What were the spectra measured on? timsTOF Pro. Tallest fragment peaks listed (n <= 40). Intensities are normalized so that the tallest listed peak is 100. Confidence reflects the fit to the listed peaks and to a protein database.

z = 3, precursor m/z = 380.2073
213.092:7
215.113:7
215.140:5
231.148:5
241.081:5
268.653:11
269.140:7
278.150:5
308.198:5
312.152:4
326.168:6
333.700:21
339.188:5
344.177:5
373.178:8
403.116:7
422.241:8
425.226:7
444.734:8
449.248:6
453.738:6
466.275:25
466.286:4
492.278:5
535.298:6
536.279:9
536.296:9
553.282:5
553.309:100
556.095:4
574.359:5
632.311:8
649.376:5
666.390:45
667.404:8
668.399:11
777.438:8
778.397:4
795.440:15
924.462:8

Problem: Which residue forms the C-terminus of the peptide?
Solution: Arginine, written R.

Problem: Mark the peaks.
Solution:
553.31 y4
666.39 y5
466.28 y3
333.70 y5^2
795.44 y6
536.28 y4-NH3
924.46 y7
777.44 y6-H2O
453.74 y7-H2O^2
535.30 y4-H2O
449.25 y3-NH3
326.17 b3-H2O
215.14 b2
344.18 b3
649.38 y5-NH3
492.28 int ISKY
778.40 y6-NH3

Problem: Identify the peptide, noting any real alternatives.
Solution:
1) TLEEISKYR (confidence 99%)